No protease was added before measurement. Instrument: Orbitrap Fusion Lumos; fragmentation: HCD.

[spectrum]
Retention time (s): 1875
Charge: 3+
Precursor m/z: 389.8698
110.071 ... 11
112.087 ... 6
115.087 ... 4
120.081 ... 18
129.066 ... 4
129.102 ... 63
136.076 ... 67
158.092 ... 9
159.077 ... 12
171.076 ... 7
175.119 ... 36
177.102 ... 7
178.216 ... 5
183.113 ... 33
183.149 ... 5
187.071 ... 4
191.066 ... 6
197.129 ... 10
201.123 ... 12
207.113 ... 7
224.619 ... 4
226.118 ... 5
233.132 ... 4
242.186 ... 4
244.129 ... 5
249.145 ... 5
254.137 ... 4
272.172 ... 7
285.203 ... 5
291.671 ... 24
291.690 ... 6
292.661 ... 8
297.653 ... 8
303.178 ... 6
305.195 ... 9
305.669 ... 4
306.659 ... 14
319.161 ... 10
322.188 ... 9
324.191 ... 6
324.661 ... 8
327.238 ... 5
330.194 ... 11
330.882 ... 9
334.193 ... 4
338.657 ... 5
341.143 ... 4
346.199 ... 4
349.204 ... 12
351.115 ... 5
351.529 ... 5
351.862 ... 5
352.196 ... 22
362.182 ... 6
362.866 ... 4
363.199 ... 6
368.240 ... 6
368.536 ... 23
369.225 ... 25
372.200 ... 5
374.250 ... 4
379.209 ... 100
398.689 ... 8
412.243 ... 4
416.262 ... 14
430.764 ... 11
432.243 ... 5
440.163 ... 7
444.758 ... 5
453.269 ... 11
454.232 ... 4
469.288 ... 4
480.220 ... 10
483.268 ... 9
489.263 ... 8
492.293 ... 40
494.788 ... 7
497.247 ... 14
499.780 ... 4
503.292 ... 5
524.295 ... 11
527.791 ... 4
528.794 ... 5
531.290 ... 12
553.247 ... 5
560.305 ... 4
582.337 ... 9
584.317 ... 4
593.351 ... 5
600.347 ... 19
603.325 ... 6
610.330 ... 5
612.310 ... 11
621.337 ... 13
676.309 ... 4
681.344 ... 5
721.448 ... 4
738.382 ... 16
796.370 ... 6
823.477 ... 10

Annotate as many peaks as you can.
112.09 imm R-NH3; 120.08 imm F; 158.09 y1-NH3; 175.12 y1; 322.19 y2; 338.66 b5 2+; 351.53 y8 3+; 351.86 y8 3+ iso1; 362.18 y3-NH3; 368.54 p-CH4SO 3+; 379.21 y3; 444.76 y7-NH3 2+; 453.27 y7 2+; 483.27 b4-CH4SO; 492.29 y4; 497.25 b8 2+; 603.33 y5-H2O; 612.31 b5-CH4SO; 621.34 y5; 676.31 b5

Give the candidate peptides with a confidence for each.
1. DM(+15.99)RKEIGFR	99%